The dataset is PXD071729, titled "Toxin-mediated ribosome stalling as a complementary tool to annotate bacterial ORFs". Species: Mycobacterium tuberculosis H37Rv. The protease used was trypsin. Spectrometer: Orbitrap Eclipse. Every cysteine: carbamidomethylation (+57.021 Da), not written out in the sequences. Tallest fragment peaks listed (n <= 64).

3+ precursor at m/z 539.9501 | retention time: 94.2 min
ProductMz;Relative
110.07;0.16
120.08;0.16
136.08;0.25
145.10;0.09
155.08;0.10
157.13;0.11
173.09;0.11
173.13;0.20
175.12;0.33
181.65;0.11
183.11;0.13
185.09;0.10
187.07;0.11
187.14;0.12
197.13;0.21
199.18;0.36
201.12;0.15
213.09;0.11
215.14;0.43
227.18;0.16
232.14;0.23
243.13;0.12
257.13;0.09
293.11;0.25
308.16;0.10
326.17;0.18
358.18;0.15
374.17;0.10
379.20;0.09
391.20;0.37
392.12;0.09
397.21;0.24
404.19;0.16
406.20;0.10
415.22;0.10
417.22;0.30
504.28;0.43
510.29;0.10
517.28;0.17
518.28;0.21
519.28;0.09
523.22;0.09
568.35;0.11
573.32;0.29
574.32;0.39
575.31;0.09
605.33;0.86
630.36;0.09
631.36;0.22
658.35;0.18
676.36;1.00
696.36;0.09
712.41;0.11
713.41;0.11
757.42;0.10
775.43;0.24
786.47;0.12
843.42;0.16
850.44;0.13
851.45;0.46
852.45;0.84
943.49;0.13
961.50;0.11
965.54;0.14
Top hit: EITALEGEVATLSER
How sure: 0.99
Runners-up: none
Mods: none
Theoretical neutral mass: 1616.8257 Da
Precursor mass error: +1.7 ppm
Cleavages seen: 9 of 14
Organism: Mycobacterium tuberculosis
Observed mass: 1616.828 Da
Order not shown by the fragments: E1-I2, T3-A4, L5-E6, G7-E8, S13-E14
Fragment matches:
ion	m/z
y6	676.36
y5	605.33
a2	215.14
y4	504.28
y3	391.20
y1	175.12
b4-H2O	397.21
y7	775.43
y6-H2O	658.35
b3-H2O	326.17
b8	843.42
y9-H2O	943.49
b2	243.13
y9	961.50
y7-H2O	757.42
y3-NH3	374.17
b5-H2O	510.29
b4	415.22
b7-H2O	696.36
Likely interfering peptide: LLGYLIGDGR (2+, m/z 538.81): b2 227.18, y2 232.14, y4 404.19, y5 517.28, y6 630.36, y8 850.44